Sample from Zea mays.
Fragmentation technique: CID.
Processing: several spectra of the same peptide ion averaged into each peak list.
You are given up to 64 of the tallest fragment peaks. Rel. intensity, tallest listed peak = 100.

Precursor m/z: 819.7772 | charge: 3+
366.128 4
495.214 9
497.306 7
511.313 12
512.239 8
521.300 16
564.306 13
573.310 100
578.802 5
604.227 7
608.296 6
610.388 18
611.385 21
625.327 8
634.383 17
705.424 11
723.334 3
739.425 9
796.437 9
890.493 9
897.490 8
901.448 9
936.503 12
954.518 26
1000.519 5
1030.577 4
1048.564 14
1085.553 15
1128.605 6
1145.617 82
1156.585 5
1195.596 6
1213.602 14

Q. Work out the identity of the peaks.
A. y12^2 = 573.310; y12 = 1145.617; b10 = 954.518; b6 = 610.388; y6 = 634.383; y5 = 521.300; b11 = 1085.553; y11 = 1048.564; b13 = 1213.602; y12-H2O^2 = 564.306; b5 = 511.313; b10-H2O = 936.503; y7 = 705.424; y9 = 890.493; b7 = 739.425; b8 = 796.437; b9 = 897.490; int. PGTANA = 512.239; y12-NH3 = 1128.605; b13-H2O = 1195.596; b12 = 1156.585

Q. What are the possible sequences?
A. LALVNVEGTGMAGVPGTANAIFGAVK
Confidence: 99%